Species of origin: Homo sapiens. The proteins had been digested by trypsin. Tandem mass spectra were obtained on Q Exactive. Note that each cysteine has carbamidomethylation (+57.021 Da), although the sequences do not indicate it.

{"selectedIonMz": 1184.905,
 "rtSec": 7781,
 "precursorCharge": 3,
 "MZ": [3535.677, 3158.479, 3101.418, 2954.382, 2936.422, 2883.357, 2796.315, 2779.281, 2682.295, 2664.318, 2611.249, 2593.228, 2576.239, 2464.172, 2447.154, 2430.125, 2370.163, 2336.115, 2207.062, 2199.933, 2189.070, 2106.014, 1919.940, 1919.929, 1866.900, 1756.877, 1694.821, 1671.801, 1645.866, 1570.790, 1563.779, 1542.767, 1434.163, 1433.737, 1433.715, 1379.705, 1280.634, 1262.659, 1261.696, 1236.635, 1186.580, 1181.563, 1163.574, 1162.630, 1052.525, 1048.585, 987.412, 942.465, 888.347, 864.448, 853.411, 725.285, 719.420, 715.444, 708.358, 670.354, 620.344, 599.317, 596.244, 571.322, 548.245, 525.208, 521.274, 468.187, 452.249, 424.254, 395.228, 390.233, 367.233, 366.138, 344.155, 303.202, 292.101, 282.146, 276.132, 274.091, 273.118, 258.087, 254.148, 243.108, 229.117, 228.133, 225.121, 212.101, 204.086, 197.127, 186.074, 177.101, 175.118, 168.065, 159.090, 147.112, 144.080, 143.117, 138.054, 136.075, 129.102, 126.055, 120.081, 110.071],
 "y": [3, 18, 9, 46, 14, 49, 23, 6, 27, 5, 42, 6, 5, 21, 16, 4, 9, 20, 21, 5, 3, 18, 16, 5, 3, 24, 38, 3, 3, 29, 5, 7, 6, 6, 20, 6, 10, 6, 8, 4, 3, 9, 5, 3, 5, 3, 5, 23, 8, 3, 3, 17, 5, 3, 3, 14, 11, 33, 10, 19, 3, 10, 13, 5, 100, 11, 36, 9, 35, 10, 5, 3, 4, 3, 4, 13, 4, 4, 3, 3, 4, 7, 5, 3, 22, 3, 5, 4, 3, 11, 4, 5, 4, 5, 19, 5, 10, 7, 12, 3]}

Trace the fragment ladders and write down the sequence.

The 3+ precursor ion, m/z 1184.905, has neutral mass 3551.693 Da.

y series | from C-terminus | start H2O + H+ (19.018):
y1 147.112: +128.094 = K
y? 303.202: +156.090 = a gap (could be R, or G + V, in either order)
y? 390.233: +87.031 = S
y? 521.274: +131.041 = M
y? 620.344: +99.070 = V
y? 719.420: +99.076 = V
y? 1048.585: +329.165 = a gap, left open
y? 1162.630: +114.045 = N
y? 1261.696: +99.066 = V
y? 1433.737: +172.041 = a gap (could be D + G, in either order)
y? 1570.790: +137.053 = H
y? 1756.877: +186.087 = W
y? 1919.940: +163.063 = Y
y? 2106.014: +186.074 = W
y? 2207.062: +101.048 = T
y? 2336.115: +129.053 = E
y? 2464.172: +128.057 = Q
y? 2611.249: +147.077 = F
y? 2682.295: +71.046 = A
y? 2883.357: +201.062 = a gap (could be N + S, in either order)
y? 2954.382: +71.025 = A
y? 3158.479: +204.097 = a gap (could be F + G, in either order)
From: last y ion; to: whole peptide (MH+); difference: 394.22 = a gap, left open

The b-ion series, read from the N-terminus, with a start of 1.007 (one proton):
b? 225.121: +224.114 = a gap, left open
b? 282.146: +57.025 = G
b? 395.228: +113.082 = L/I
b? 452.249: +57.021 = G
b? 599.317: +147.068 = F
b? 670.354: +71.037 = A
b? 942.465: +272.111 = a gap, left open

Together the steps give (224.114 Da)GLGFA(201.062 Da)AFQETWYWH(172.041 Da)VN(329.165 Da)VVMS(156.090 Da)K, with each open stretch written as its mass. L is written for L/I.

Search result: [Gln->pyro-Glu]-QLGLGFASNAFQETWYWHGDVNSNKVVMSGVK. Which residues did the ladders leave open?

Gap 224.114 -> [Gln->pyro-Glu]-QL (224.116)
Gap 201.062 -> SN (201.075)
Gap 172.041 -> GD (172.048)
Gap 329.165 -> SNK (329.170)
Gap 156.090 -> GV (156.090)
The peptide's calculated mass is 3551.693 Da.

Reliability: 0.99
Fragment annotation: 452.249 is b5 | 2883.357 is y25 | 2954.382 is y26 | 2611.249 is y22 | 395.228 is b4 | 367.233 is a4 | 599.317 is b6 | 1570.790 is y15 | 2682.295 is y23 | 1756.877 is y16 | 942.465 is b10 | 2796.315 is y24 | 2207.062 is y19 | 2464.172 is y21 | 2336.115 is y20 | 571.322 is a6 | 2106.014 is y18 | 3158.479 is y28 | 2447.154 is y21-NH3 | 1919.940 is y17 | 670.354 is b7 | 521.274 is y5 | 120.081 is imm F | 620.344 is y6 | 424.254 is y8++ | 129.102 is y1-H2O | 390.233 is y4 | 3101.418 is y27 | 1261.696 is y12 | 228.133 is int. GLG | 1433.737 is y14 | 2779.281 is y24-NH3 | 2593.228 is y22-H2O | 719.420 is y7 | 136.075 is imm Y | 225.121 is b2 | 147.112 is y1 | 344.155 is int. ASNA | 276.132 is int. FQ | 273.118 is int. ASN | 159.090 is imm W | 708.358 is y14-H2O++ | 1162.630 is y11 | 1048.585 is y10 | 2189.070 is y19-H2O | 110.071 is imm H | 282.146 is b3 | 303.202 is y3 | 197.127 is a2 | 853.411 is b9-H2O | 254.148 is a3